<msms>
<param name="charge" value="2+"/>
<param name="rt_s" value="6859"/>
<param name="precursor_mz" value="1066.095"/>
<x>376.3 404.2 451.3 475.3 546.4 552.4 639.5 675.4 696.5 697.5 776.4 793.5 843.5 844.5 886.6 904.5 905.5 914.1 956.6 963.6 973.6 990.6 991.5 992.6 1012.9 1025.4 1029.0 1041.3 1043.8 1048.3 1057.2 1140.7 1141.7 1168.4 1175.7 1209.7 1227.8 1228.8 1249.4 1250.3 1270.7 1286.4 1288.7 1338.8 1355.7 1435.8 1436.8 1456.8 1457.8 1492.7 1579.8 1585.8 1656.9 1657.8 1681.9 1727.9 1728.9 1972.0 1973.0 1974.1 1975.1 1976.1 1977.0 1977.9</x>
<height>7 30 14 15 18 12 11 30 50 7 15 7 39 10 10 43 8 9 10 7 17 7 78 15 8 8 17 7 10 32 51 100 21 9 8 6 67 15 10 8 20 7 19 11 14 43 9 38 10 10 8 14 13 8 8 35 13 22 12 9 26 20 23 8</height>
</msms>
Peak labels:
376.3 a1
404.2 b1
451.3 y1
475.3 b2
546.4 b3
552.4 y2
639.5 y3
675.4 b4
696.5 y4
697.5 y4+i
776.4 b5
793.5 y12^2
843.5 y5
844.5 y5+i
886.6 b6-H2O
904.5 b6
905.5 b6+i
956.6 y6
963.6 a7
973.6 b7-H2O
991.5 b7
992.6 b7+i
1057.2 p-H2O^2
1140.7 y8
1141.7 y8+i
1175.7 b9
1209.7 y9-H2O
1227.8 y9
1228.8 y9+i
1270.7 b10-H2O
1288.7 b10
1338.8 y10-NH3
1355.7 y10
1435.8 b11
1436.8 b11+i
1456.8 y11
1457.8 y11+i
1492.7 b12
1579.8 b13
1585.8 y12
1656.9 y13
1657.8 y13+i
1727.9 y14
1728.9 y14+i
Top hit: [TMTpro]-VAAETQSPSLFGSTK[TMTpro] (prob. 0.99)
Chemical formula: C82[13C]14H157N19[15N]4O30
Matched intensity: 79%
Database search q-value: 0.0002
Source protein: Nuclear pore complex protein Nup50 (NUP50, Q9UKX7)
Residues: 215-229
Taxon: Homo sapiens
Residues whose order the peaks leave open: P8-S9

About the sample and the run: Sample organism: Homo sapiens. Recorded for this sample: strain: HEK293A; material: cells; extract: streptavidin pulldown of biotinylated proteins; multiplexed conditions: Galphaq(Q209L)-TurboID, Galphaq(wild type)-TurboID, TurboID-CaaX control. Digestion protease: trypsin. Fragmentation: CID; instrument: Orbitrap Fusion. Fragment m/z values are accurate only to about 0.5.